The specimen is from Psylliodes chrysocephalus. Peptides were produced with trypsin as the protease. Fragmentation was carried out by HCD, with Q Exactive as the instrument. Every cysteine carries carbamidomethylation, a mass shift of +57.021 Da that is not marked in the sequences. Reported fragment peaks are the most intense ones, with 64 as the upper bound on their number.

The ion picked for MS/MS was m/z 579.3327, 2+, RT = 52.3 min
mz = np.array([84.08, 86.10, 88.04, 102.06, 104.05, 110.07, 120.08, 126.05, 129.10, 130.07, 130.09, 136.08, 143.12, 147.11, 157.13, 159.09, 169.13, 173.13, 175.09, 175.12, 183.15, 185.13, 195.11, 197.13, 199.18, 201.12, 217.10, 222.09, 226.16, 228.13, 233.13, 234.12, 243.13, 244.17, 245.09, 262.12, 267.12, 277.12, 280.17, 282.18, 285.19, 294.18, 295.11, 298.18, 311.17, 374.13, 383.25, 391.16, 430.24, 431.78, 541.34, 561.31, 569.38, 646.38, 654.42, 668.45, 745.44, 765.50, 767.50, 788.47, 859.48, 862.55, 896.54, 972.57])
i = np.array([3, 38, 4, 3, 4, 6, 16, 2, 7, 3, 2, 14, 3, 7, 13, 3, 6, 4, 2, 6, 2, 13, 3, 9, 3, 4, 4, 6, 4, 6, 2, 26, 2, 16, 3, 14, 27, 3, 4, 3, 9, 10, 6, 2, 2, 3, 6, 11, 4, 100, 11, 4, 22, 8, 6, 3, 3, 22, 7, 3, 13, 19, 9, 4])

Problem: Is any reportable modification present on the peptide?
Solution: No, none.

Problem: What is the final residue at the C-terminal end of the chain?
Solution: Lysine (K).

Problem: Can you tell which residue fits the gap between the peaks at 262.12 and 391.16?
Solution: gap=129.04; residue=glutamate (E); residue mass=129.04

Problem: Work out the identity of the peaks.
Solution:
147.11 → y1
244.17 → y2
541.34 → y5
654.42 → y6
767.50 → y7
896.54 → y8
262.12 → b2
391.16 → b3
129.10 → y1-H2O
130.09 → y1-NH3
226.16 → y2-H2O
245.09 → b2-NH3
374.13 → b3-NH3
234.12 → a2
280.17 → PTV-H2O internal
298.18 → PTV internal
84.08 → immonium K-NH3
86.10 → immonium L/I
102.06 → immonium E
120.08 → immonium F

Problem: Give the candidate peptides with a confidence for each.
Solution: NFEILPTVPK (0.99)
Further peaks fit a co-eluting peptide: ALINVGESLIK/2 at m/z 578.85, with b2 185.13, y6 646.38, y7 745.44, y8 859.48, y9 972.57